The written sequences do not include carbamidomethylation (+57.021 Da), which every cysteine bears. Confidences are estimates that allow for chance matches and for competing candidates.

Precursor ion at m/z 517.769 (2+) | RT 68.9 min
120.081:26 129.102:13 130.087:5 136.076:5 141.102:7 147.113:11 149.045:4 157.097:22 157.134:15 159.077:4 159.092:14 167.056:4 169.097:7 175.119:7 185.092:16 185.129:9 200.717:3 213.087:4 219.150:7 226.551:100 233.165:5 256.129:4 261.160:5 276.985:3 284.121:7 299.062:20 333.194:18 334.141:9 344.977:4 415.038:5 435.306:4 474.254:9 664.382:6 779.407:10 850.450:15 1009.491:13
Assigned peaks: 120.081 [imm(F)], 129.102 [y1-H2O], 130.087 [y1-NH3], 147.113 [y1], 157.097 [a2], 159.092 [imm(W)], 185.092 [b2], 256.129 [b3], 333.194 [y2], 334.141 [int(ADF)], 474.254 [y8^2], 664.382 [y5], 779.407 [y6], 850.450 [y7]
Call: SPADFALWK [very high, 99%]
Calculated monoisotopic mass: 1033.5233 Da
Share of listed intensity explained: 42%
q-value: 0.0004
From protein: cysteine--tRNA ligase (FOMPIDRAFT_1113207, S8FU15)
Location: 335-343
Order not fixed by the main ion series: F5-L7

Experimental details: The specimen is from Fomitopsis pinicola. The sample was digested using trypsin. The measurements were made on Orbitrap Exploris 480.